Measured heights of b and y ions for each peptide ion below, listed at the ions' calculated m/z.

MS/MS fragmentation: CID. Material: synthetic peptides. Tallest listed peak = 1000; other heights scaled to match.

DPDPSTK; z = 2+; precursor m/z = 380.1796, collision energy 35
147.1128 -- 99 (y(1)); 213.0870 -- 366 (b(2)); 216.6263 -- 14 (y(4)++); 248.1605 -- 42 (y(2)); 274.1397 -- 85 (y(5)++); 322.6661 -- 774 (y(6)++); 328.1139 -- 634 (b(3)); 335.1925 -- 42 (y(3));
432.2453 -- 1000 (y(4)); 512.1987 -- 14 (b(5)); 547.2722 -- 774 (y(5)); 613.2464 -- 42 (b(6)); 644.3250 -- 28 (y(6))

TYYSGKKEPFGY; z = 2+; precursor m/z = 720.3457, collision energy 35
265.1183 -- 130 (b(2)); 386.1711 -- 30 (y(3)); 428.1816 -- 40 (b(3)); 463.2425 -- 30 (y(8)++); 483.2238 -- 210 (y(4)); 506.7585 -- 140 (y(9)++); 515.2136 -- 20 (b(4)); 572.2351 -- 10 (b(5));
588.2902 -- 1000 (y(10)++); 601.2980 -- 80 (b(10)++); 612.2664 -- 30 (y(5)); 629.8088 -- 60 (b(11)++); 669.8219 -- 160 (y(11)++); 700.3301 -- 30 (b(6)); 740.3614 -- 130 (y(6)); 828.4250 -- 60 (b(7));
868.4564 -- 60 (y(7)); 925.4778 -- 220 (y(8)); 957.4677 -- 180 (b(8)); 1012.5098 -- 380 (y(9)); 1175.5731 -- 260 (y(10))

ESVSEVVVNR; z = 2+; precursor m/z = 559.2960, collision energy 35
175.1190 -- 100 (y(1)); 217.0819 -- 70 (b(2)); 289.1619 -- 430 (y(2)); 316.1503 -- 130 (b(3)); 358.2085 -- 20 (y(6)++); 388.2303 -- 980 (y(3)); 401.7245 -- 80 (y(7)++); 403.1823 -- 50 (b(4));
451.2587 -- 70 (y(8)++); 487.2987 -- 1000 (y(4)); 494.7747 -- 20 (y(9)++); 532.2249 -- 130 (b(5)); 586.3671 -- 630 (y(5)); 631.2933 -- 100 (b(6)); 715.4097 -- 180 (y(6)); 730.3618 -- 110 (b(7));
802.4418 -- 340 (y(7)); 829.4302 -- 60 (b(8)); 901.5101 -- 80 (y(8)); 943.4731 -- 50 (b(9))

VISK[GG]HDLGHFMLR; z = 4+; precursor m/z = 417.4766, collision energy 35
213.1598 -- 40 (b(2)); 283.6596 -- 20 (y(4)++); 437.2418 -- 30 (y(7)++); 456.5716 -- 20 (y(10)+++); 485.5822 -- 1000 (y(11)+++); 494.7553 -- 20 (y(8)++); 523.2769 -- 210 (y(12)+++); 551.2936 -- 20 (b(9)++);
563.2847 -- 20 (y(9)++); 566.3119 -- 10 (y(4))

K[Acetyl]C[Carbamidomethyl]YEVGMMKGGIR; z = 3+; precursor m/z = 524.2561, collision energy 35
175.1190 -- 10 (y(1)); 265.6741 -- 20 (y(5)++); 331.1435 -- 130 (b(2)); 345.2245 -- 10 (y(3)); 396.7146 -- 20 (y(7)++); 402.2459 -- 180 (y(4)); 425.2253 -- 110 (y(8)++); 474.7595 -- 240 (y(9)++);
494.2068 -- 40 (b(3)); 530.3409 -- 110 (y(5)); 539.2808 -- 90 (y(10)++); 620.8125 -- 1000 (y(11)++); 623.2494 -- 60 (b(4)); 661.3814 -- 60 (y(6)); 700.8278 -- 280 (y(12)++); 722.3178 -- 20 (b(5));
779.3392 -- 40 (b(6)); 792.4219 -- 10 (y(7)); 849.4434 -- 50 (y(8)); 910.3798 -- 40 (b(7)); 948.5118 -- 20 (y(9)); 1041.4202 -- 20 (b(8))

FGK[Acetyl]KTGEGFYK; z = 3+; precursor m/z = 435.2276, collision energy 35
147.1128 -- 30 (y(1)); 205.0972 -- 80 (b(2)); 302.6763 -- 10 (b(5)++); 310.1761 -- 40 (y(2)); 322.1579 -- 20 (y(5)++); 331.1870 -- 20 (b(6)++); 375.2027 -- 130 (b(3)); 395.7083 -- 60 (b(7)++);
401.1925 -- 40 (y(7)++); 424.2191 -- 10 (b(8)++); 457.2445 -- 20 (y(3)); 465.2400 -- 100 (y(8)++); 497.7533 -- 10 (b(9)++); 503.2976 -- 40 (b(4)); 514.2660 -- 200 (y(4)); 550.2928 -- 520 (y(9)++);
578.8035 -- 1000 (y(10)++); 579.2849 -- 600 (b(10)++); 604.3453 -- 10 (b(5)); 643.3086 -- 80 (y(5)); 700.3301 -- 80 (y(6)); 790.4094 -- 20 (b(7)); 801.3777 -- 40 (y(7)); 847.4308 -- 10 (b(8));
929.4727 -- 10 (y(8)); 994.4993 -- 20 (b(9))

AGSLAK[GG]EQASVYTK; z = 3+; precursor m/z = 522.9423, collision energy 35
216.0979 -- 50 (b(3)); 248.1605 -- 40 (y(2)); 299.1658 -- 20 (y(5)++); 321.6821 -- 20 (b(6)++); 329.1819 -- 100 (b(4)); 334.6843 -- 20 (y(6)++); 386.2034 -- 70 (b(7)++); 398.7136 -- 170 (y(7)++);
400.2191 -- 180 (b(5)); 411.2238 -- 240 (y(3)); 450.2327 -- 180 (b(8)++); 463.2349 -- 230 (y(8)++); 485.7513 -- 170 (b(9)++); 510.2922 -- 190 (y(4)); 578.8015 -- 80 (b(11)++); 584.3038 -- 490 (y(9)++);
597.3243 -- 660 (y(5)); 619.8224 -- 1000 (y(10)++); 642.3569 -- 180 (b(6)); 660.3331 -- 50 (b(12)++); 668.3614 -- 570 (y(6)); 676.3644 -- 290 (y(11)++); 710.8570 -- 70 (b(13)++); 719.8804 -- 260 (y(12)++);
748.3912 -- 150 (y(13)++); 771.3995 -- 80 (b(7)); 796.4199 -- 110 (y(7)); 899.4581 -- 10 (b(8)); 925.4625 -- 20 (y(8))

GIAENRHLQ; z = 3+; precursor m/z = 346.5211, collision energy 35
171.1128 -- 70 (b(2)); 334.1854 -- 20 (y(5)++); 398.7067 -- 40 (y(6)++); 434.2252 -- 1000 (y(7)++)

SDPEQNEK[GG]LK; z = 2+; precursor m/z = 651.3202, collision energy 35
429.1616 -- 10 (b(4)); 502.3347 -- 20 (y(3)); 550.2908 -- 1000 (y(8)++); 557.2202 -- 10 (b(5)); 607.8042 -- 10 (y(9)++); 631.3774 -- 10 (y(4)); 745.4203 -- 30 (y(5)); 873.4789 -- 30 (y(6));
1099.5742 -- 10 (y(8)); 1155.5277 -- 20 (b(9))

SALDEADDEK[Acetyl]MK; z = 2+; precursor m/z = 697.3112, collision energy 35
272.1605 -- 110 (b(3)); 278.1533 -- 100 (y(2)); 387.1874 -- 190 (b(4)); 439.6998 -- 50 (y(7)++); 448.2588 -- 240 (y(3)); 504.2211 -- 20 (y(8)++); 516.2300 -- 230 (b(5)); 561.7346 -- 50 (y(9)++);
577.3014 -- 190 (y(4)); 587.2672 -- 270 (b(6)); 618.2767 -- 1000 (y(10)++); 624.2584 -- 40 (b(11)++); 653.7952 -- 90 (y(11)++); 692.3284 -- 70 (y(5)); 702.2941 -- 10 (b(7)); 807.3553 -- 860 (y(6));
817.3210 -- 100 (b(8)); 878.3924 -- 990 (y(7)); 946.3636 -- 150 (b(9)); 1007.4350 -- 500 (y(8)); 1116.4691 -- 130 (b(10)); 1122.4619 -- 720 (y(9)); 1235.5460 -- 100 (y(10)); 1247.5096 -- 240 (b(11))

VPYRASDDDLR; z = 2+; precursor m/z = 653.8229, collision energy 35
288.2030 -- 920 (y(2)); 403.2299 -- 100 (y(3)); 474.2307 -- 10 (y(8)++); 516.2929 -- 20 (b(4)); 518.2569 -- 160 (y(4)); 555.7623 -- 20 (y(9)++); 604.2888 -- 10 (y(10)++); 633.2839 -- 20 (y(5));
789.3890 -- 240 (b(7)); 791.3530 -- 30 (y(7)); 904.4159 -- 140 (b(8)); 1019.4429 -- 1000 (b(9)); 1132.5270 -- 30 (b(10))

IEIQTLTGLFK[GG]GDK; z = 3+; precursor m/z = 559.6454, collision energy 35
243.1339 -- 160 (b(2)); 319.1612 -- 40 (y(3)); 354.6874 -- 20 (y(5)++); 356.2180 -- 20 (b(3)); 411.2294 -- 20 (y(6)++); 439.7402 -- 40 (y(7)++); 484.2766 -- 10 (b(4)); 490.2640 -- 60 (y(8)++);
546.8060 -- 10 (y(9)++); 585.3243 -- 20 (b(5)); 597.3299 -- 50 (y(10)++); 661.3591 -- 70 (y(11)++); 679.8876 -- 20 (b(11)++); 698.4083 -- 10 (b(6)); 708.3675 -- 180 (y(5)); 717.9012 -- 1000 (y(12)++);
765.9117 -- 20 (b(13)++); 782.4225 -- 120 (y(13)++); 821.4516 -- 20 (y(6)); 856.4775 -- 20 (b(8)); 878.4730 -- 50 (y(7)); 979.5207 -- 40 (y(8)); 1193.6525 -- 20 (y(10))

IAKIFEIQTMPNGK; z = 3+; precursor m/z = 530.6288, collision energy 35
157.1153 -- 40 (b(3)++); 159.5922 -- 30 (y(3)++); 185.1284 -- 140 (b(2)); 204.1343 -- 10 (y(2)); 208.1186 -- 10 (y(4)++); 213.6574 -- 90 (b(4)++); 273.6389 -- 30 (y(5)++); 287.1916 -- 20 (b(5)++);
313.2234 -- 70 (b(3)); 318.1772 -- 20 (y(3)); 324.1627 -- 80 (y(6)++); 351.7129 -- 80 (b(6)++); 388.1920 -- 230 (y(7)++); 408.2549 -- 380 (b(7)++); 415.2299 -- 760 (y(4)); 426.3075 -- 140 (b(4));
444.7340 -- 210 (y(8)++); 472.2842 -- 600 (b(8)++); 509.2553 -- 360 (y(9)++); 522.8080 -- 470 (b(9)++); 546.2704 -- 330 (y(5)); 573.3759 -- 220 (b(5)); 582.7896 -- 80 (y(10)++); 588.3283 -- 310 (b(10)++);
636.8547 -- 80 (b(11)++); 639.3315 -- 60 (y(11)++); 647.3181 -- 1000 (y(6)); 693.8762 -- 80 (b(12)++); 702.4185 -- 440 (b(6)); 703.3790 -- 550 (y(12)++); 722.3868 -- 90 (b(13)++); 738.8976 -- 190 (y(13)++);
775.3767 -- 260 (y(7)); 815.5026 -- 420 (b(7)); 888.4608 -- 20 (y(8)); 943.5612 -- 70 (b(8)); 1044.6088 -- 30 (b(9))

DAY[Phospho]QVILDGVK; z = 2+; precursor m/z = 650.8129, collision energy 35
303.2027 -- 200 (y(3)); 372.2367 -- 100 (y(7)++); 418.2296 -- 400 (y(4)); 430.1010 -- 190 (b(3)); 531.3137 -- 1000 (y(5)); 558.1595 -- 460 (b(4)); 593.2994 -- 80 (y(10)++); 644.3978 -- 780 (y(6));
657.2280 -- 150 (b(5)); 743.4662 -- 420 (y(7)); 770.3121 -- 470 (b(6)); 871.5247 -- 370 (y(8)); 883.3961 -- 190 (b(7)); 998.4230 -- 100 (b(8)); 1055.4445 -- 30 (b(9)); 1114.5544 -- 250 (y(9));
1154.5129 -- 180 (b(10))